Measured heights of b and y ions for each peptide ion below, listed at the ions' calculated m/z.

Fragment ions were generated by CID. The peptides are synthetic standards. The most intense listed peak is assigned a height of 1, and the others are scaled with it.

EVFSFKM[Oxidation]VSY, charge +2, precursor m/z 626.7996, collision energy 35
1) 182.081: I = 0.15 "y_1"
2) 229.118: I = 0.13 "b_2"
3) 269.113: I = 0.69 "y_2"
4) 368.182: I = 0.04 "y_3"
5) 376.187: I = 0.09 "b_3"
6) 439.210: I = 0.04 "y_7++"
7) 443.212: I = 0.02 "b_7++"
8) 463.219: I = 0.09 "b_4"
9) 492.747: I = 0.17 "b_8++"
10) 512.744: I = 0.40 "y_8++"
11) 515.217: I = 0.05 "y_4"
12) 536.263: I = 1.00 "b_9++"
13) 562.278: I = 0.02 "y_9++"
14) 610.287: I = 0.11 "b_5"
15) 643.312: I = 0.55 "y_5"
16) 738.382: I = 0.03 "b_6"
17) 790.380: I = 0.30 "y_6"
18) 877.412: I = 0.48 "y_7"
19) 885.417: I = 0.08 "b_7"
20) 984.486: I = 0.85 "b_8"
21) 1024.481: I = 0.40 "y_8"
22) 1071.518: I = 0.51 "b_9"

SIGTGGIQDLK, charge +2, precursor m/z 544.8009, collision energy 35
1) 201.123: I = 0.15 "b_2"
2) 258.145: I = 0.03 "b_3"
3) 260.197: I = 0.08 "y_2"
4) 359.193: I = 0.08 "b_4"
5) 375.224: I = 0.06 "y_3"
6) 416.214: I = 0.03 "b_5"
7) 444.743: I = 0.19 "y_9++"
8) 501.285: I = 0.01 "y_10++"
9) 503.282: I = 0.08 "y_4"
10) 586.320: I = 0.02 "b_7"
11) 616.366: I = 0.02 "y_5"
12) 673.388: I = 0.10 "y_6"
13) 714.378: I = 0.02 "b_8"
14) 730.409: I = 0.26 "y_7"
15) 829.405: I = 0.11 "b_9"
16) 831.457: I = 0.08 "y_8"
17) 888.479: I = 1.00 "y_9"
18) 942.489: I = 0.05 "b_10"

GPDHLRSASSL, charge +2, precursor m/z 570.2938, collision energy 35
1) 219.134: I = 0.09 "y_2"
2) 270.108: I = 0.09 "b_3"
3) 306.166: I = 0.04 "y_3"
4) 382.196: I = 0.03 "b_7++"
5) 407.167: I = 0.12 "b_4"
6) 417.714: I = 0.38 "b_8++"
7) 435.743: I = 0.66 "y_8++"
8) 461.230: I = 0.66 "b_9++"
9) 464.235: I = 0.05 "y_5"
10) 493.257: I = 0.13 "y_9++"
11) 504.746: I = 1.00 "b_10++"
12) 520.251: I = 0.29 "b_5"
13) 541.783: I = 0.10 "y_10++"
14) 620.336: I = 0.44 "y_6"
15) 676.353: I = 0.13 "b_6"
16) 733.420: I = 0.40 "y_7"
17) 763.385: I = 0.05 "b_7"
18) 834.422: I = 0.21 "b_8"
19) 870.479: I = 0.21 "y_8"
20) 921.454: I = 0.09 "b_9"
21) 985.506: I = 0.09 "y_9"
22) 1008.486: I = 0.03 "b_10"

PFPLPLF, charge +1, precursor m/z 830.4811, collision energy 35
1) 245.128: I = 0.07 "b_2"
2) 279.170: I = 0.02 "y_2"
3) 342.181: I = 0.16 "b_3"
4) 376.223: I = 0.70 "y_3"
5) 455.265: I = 0.51 "b_4"
6) 489.307: I = 0.03 "y_4"
7) 552.318: I = 0.06 "b_5"
8) 586.360: I = 1.00 "y_5"
9) 665.402: I = 0.30 "b_6"
10) 733.428: I = 0.08 "y_6"